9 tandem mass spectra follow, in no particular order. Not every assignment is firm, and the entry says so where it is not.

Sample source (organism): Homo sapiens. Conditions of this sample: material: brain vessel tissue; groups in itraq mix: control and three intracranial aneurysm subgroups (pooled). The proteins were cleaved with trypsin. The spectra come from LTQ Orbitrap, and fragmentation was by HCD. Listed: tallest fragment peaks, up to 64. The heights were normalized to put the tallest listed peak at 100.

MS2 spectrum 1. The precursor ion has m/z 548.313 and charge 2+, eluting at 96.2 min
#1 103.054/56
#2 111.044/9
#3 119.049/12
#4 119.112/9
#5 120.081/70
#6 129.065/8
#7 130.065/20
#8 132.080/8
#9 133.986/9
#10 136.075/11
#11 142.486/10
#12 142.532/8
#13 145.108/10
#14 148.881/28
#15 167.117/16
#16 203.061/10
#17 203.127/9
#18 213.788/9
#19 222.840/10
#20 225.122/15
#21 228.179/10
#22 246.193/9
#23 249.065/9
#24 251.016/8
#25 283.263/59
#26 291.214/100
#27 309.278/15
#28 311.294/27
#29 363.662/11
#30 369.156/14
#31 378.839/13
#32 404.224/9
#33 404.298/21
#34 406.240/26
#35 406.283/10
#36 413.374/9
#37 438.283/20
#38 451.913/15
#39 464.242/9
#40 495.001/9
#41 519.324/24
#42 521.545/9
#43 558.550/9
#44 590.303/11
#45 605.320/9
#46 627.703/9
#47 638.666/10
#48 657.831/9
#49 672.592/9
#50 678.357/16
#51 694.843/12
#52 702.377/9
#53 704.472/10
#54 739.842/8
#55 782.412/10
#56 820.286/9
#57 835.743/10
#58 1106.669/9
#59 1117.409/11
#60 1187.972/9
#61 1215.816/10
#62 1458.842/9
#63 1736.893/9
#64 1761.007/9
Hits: no peptide assigned
Precursor neutral mass: 1094.611 Da

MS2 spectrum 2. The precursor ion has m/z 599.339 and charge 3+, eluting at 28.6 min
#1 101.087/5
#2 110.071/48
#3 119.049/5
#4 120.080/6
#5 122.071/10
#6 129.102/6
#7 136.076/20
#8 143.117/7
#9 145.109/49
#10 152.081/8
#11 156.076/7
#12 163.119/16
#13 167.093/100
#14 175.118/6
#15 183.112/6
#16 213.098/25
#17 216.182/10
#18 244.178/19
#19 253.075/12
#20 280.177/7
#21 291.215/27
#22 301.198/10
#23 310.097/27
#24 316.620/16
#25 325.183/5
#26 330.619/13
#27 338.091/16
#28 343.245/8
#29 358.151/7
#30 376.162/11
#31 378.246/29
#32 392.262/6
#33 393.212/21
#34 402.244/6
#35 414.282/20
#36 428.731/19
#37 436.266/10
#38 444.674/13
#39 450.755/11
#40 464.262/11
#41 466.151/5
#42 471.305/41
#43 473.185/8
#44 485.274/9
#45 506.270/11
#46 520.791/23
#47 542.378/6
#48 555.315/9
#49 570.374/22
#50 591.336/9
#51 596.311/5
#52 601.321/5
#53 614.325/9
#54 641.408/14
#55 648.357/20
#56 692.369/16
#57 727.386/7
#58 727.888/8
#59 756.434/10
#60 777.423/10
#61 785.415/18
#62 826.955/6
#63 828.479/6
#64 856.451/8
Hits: not identified
Precursor neutral mass: 1794.995 Da

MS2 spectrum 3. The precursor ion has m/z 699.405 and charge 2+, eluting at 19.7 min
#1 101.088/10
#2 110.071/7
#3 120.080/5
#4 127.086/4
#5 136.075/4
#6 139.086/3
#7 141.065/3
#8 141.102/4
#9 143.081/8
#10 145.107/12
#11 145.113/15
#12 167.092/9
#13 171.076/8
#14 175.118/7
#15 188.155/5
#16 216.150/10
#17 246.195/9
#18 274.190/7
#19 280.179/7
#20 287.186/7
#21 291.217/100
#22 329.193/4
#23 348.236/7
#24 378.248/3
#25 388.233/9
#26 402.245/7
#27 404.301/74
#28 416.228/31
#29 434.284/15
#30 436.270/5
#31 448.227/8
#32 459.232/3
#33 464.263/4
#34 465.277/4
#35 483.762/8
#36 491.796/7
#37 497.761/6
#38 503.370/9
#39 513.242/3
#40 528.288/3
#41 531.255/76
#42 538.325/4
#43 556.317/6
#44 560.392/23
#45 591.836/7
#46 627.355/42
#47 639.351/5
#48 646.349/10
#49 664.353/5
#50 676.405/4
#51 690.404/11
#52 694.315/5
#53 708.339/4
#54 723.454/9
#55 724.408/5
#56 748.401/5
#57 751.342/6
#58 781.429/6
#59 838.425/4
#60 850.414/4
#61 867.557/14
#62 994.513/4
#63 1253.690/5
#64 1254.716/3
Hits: no peptide assigned
Precursor neutral mass: 1396.795 Da

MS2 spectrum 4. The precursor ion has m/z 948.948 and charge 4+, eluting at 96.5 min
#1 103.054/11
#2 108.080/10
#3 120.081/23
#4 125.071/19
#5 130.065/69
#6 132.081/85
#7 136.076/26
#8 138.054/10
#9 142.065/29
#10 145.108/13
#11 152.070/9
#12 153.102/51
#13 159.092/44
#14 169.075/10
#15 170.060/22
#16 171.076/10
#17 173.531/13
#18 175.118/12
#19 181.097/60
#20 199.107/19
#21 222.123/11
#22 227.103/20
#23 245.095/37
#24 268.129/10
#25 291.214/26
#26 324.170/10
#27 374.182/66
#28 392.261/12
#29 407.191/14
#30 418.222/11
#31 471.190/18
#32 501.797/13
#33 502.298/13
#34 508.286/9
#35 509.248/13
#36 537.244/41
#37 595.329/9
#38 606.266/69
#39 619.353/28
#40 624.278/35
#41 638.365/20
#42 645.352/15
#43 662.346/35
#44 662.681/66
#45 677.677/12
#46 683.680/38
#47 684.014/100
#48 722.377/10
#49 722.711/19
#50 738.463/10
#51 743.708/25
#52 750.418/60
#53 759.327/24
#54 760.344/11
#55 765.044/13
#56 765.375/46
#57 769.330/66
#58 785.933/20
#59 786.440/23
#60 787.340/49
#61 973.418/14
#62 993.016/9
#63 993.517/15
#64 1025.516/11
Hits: none found
Precursor neutral mass: 3791.763 Da

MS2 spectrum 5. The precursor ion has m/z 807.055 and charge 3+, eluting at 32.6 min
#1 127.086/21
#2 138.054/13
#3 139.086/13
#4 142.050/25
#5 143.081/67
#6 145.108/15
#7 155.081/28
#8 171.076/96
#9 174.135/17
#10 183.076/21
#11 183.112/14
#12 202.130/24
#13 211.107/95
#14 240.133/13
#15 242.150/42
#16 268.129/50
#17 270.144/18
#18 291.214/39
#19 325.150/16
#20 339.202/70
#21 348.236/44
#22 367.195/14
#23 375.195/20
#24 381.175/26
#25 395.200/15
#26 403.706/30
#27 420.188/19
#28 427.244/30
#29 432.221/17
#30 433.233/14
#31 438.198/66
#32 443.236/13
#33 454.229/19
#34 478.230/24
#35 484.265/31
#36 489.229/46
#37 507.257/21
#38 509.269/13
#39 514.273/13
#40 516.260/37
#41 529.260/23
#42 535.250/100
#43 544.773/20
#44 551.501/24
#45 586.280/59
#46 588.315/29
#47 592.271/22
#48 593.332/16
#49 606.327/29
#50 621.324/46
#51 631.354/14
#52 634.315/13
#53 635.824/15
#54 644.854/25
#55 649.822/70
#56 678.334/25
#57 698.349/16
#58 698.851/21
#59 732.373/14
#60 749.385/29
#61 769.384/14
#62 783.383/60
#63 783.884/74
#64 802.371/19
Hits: no reliable match
Precursor neutral mass: 2418.143 Da

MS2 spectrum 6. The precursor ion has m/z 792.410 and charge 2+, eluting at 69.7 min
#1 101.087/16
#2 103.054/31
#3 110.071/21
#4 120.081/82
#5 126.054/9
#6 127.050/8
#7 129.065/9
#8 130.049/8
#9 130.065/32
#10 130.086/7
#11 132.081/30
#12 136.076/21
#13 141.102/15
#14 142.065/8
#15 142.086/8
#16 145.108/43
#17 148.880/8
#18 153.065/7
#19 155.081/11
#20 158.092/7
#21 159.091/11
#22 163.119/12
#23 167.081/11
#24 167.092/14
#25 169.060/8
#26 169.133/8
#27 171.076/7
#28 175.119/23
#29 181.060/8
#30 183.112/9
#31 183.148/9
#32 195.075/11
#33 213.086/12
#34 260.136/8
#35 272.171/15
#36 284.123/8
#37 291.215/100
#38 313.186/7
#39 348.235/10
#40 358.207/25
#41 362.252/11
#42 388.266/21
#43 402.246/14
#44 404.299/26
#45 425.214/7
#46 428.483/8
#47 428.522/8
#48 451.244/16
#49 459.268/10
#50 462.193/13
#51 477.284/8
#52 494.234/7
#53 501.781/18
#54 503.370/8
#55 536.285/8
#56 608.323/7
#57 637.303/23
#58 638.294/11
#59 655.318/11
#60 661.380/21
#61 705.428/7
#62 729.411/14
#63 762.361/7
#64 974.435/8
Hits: unknown
Precursor neutral mass: 1582.805 Da

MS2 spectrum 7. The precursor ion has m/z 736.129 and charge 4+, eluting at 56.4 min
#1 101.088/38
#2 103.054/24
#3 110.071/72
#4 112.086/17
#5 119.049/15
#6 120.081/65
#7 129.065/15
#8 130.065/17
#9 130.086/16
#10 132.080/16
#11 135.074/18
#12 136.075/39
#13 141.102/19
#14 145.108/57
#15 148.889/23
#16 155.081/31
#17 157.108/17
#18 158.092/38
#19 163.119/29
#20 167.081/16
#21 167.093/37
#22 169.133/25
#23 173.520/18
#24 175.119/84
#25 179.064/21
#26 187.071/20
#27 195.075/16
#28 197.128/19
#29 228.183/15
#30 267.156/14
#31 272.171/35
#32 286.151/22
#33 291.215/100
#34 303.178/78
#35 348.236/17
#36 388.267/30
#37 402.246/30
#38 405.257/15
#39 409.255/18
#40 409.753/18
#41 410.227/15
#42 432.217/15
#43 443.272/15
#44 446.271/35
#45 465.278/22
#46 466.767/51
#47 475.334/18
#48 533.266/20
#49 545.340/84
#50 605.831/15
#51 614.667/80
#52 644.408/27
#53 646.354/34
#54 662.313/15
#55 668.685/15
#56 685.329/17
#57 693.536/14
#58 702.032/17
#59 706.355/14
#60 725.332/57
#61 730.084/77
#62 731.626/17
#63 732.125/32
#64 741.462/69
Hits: {"(itraq4)-HQEGEIFDTEK(itraq4)EK(itraq4)YEITEQR": 0.98}
Elemental formula: C120[13C]9H201N32[15N]3O43
Cleavages seen: 11 of 19
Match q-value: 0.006
Precursor neutral mass: 2940.487 Da
What each peak is:
- y1, 175.119
- y12 3+, 614.667
- y2, 303.178
- Imm-H, 110.071
- Imm-F, 120.081
- b5, 725.332
- whole tag, 145.108
- Imm-Y, 136.075
- y1-NH3, 158.092
- y5, 646.354
- y2-NH3, 286.151
- y4, 533.266
- parent-H2O 4+, 731.626
- y14 3+, 702.032
- y1-H2O, 157.108
- Imm-R-NH3, 112.086
- b13 3+, 668.685
- y8 2+, 605.831
- b2, 410.227
- y3, 432.217

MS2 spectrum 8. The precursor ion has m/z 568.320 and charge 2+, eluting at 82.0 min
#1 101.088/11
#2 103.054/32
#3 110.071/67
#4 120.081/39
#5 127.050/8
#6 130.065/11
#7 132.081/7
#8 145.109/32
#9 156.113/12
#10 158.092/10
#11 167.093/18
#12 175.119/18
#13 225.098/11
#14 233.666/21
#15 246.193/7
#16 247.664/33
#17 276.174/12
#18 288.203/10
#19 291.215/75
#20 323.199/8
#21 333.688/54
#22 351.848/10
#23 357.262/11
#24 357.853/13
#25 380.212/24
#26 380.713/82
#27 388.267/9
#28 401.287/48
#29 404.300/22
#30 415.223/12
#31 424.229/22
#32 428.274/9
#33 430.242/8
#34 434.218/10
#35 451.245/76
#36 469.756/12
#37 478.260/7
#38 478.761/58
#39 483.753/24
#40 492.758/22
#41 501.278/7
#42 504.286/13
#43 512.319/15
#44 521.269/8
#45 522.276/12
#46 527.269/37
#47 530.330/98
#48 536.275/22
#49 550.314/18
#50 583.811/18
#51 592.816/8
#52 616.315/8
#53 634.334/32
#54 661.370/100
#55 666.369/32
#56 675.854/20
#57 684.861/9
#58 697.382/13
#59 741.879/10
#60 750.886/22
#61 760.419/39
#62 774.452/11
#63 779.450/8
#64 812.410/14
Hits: {"(itraq4)-VGEAALC(cam)K(itraq4)": 0.50}
Precursor neutral mass: 1134.625 Da
What each peak is:
- y2, 451.245
- y1, 291.215
- whole tag, 145.109
- y2-NH3, 434.218
- b3, 430.242
- b4, 501.278

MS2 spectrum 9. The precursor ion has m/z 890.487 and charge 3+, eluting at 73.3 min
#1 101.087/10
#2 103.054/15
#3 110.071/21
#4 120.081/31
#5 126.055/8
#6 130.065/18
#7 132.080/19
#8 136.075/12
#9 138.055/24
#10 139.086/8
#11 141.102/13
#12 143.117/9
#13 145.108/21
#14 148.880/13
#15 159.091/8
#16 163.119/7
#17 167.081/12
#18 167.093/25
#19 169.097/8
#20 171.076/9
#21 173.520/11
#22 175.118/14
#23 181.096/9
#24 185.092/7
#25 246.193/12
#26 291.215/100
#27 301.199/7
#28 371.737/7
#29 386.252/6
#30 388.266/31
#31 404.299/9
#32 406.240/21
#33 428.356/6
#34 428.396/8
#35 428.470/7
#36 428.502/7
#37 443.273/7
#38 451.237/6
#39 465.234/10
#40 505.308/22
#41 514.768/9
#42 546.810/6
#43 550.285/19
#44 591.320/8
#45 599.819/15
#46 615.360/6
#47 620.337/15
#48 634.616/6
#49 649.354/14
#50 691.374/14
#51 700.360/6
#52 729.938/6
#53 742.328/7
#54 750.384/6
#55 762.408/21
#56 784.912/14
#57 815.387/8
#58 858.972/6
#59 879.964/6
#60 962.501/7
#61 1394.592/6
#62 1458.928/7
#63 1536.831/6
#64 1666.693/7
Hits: no reliable match
Precursor neutral mass: 2668.439 Da